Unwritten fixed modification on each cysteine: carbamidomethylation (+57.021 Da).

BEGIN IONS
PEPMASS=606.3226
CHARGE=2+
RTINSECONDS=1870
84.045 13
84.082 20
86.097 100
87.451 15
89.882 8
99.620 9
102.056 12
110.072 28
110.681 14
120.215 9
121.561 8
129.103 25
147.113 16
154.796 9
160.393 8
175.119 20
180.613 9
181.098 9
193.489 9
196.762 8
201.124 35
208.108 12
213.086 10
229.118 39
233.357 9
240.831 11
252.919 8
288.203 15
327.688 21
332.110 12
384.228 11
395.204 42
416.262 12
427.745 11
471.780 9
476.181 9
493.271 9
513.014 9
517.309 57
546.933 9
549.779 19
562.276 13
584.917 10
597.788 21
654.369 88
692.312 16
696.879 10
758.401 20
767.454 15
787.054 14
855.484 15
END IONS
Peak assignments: 175.12: y1; 288.20: y2; 416.26: y3; 517.31: y4; 654.37: y5; 327.69: y5++; 767.45: y6; 384.23: y6++; 427.75: y7++; 549.78: y9++; 229.12: b2; 201.12: a2; 332.11: DES internal; 84.05: imm E-H2O; 86.10: imm L/I; 102.06: imm E; 110.07: imm H
Suggested sequence: IDESIHTQLR 0.99
Molecular formula: C51H86N16O18
Theoretical neutral mass: 1210.6306 Da
Error: +0.0 ppm
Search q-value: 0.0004
Protein: Eukaryotic translation initiation factor 3 subunit L (EIF3L, A0A8C4ETX0)
Protein positions: 382-391
Organism: Dicentrarchus labrax

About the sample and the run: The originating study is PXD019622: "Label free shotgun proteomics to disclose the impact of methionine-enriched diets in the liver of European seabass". The sample analysed here came from Dicentrarchus labrax. European seabass juveniles were fed plant-based diets with four dietary methionine levels (0.77%, 1%, 1.36% and 1.66% w/w; 1% is the reference diet) for 85 days in triplicate tanks. Liver proteomes of three fish per tank (nine per diet) were compared by label-free shotgun proteomics to assess the hepatic response to methionine supplementation. Conditions of this sample: material: liver; time: 85 days of feeding. Protease for the digest: trypsin. The measurements were made on Q Exactive.